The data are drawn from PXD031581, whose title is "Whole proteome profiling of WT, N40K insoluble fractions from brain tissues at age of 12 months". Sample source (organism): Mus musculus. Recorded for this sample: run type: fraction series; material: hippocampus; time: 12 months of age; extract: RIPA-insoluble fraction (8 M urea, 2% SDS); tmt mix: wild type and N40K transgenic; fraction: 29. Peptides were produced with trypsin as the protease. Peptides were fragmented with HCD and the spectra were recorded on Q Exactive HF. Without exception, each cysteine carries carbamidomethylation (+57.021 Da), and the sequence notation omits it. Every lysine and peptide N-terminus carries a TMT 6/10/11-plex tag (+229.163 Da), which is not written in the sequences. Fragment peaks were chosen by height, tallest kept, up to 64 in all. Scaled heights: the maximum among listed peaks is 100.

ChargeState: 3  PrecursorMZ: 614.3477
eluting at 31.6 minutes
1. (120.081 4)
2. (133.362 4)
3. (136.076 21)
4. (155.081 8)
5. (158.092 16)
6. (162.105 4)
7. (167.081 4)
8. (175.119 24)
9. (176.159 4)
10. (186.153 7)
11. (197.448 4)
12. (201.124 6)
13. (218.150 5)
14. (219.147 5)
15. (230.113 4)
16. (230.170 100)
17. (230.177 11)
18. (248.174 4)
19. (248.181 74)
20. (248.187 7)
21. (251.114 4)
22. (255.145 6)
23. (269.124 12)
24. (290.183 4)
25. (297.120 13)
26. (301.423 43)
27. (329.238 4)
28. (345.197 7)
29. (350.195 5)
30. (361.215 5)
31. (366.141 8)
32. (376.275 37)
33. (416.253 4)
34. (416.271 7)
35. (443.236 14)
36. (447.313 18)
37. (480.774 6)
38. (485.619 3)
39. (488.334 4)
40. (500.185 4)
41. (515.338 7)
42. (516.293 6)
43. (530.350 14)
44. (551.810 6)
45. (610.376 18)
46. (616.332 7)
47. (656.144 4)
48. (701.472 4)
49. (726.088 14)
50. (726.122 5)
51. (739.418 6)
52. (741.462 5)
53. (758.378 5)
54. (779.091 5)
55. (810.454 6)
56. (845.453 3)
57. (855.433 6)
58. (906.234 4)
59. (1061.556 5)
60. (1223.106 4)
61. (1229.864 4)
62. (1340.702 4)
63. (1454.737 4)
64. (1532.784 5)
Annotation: 376.275 is y1, 447.313 is y2, 610.376 is y3, 739.418 is y4, 810.454 is y5, 345.197 is b1, 416.253 is b3++, 480.774 is b4++, 516.293 is b5++, 551.810 is b6++, 616.332 is b7++, 136.076 is Imm-Y, 230.170 is whole tag
Candidate sequences:
1. N(deam)KEEAAEYAK 0.98
PTMs: deamidation on N1
Precursor mass error: +1.4 ppm
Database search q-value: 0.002
Protein match: Small ribosomal subunit protein eS6 (Rps6, P62754)
Position in protein: 202-211
Observed mass: 1840.021 Da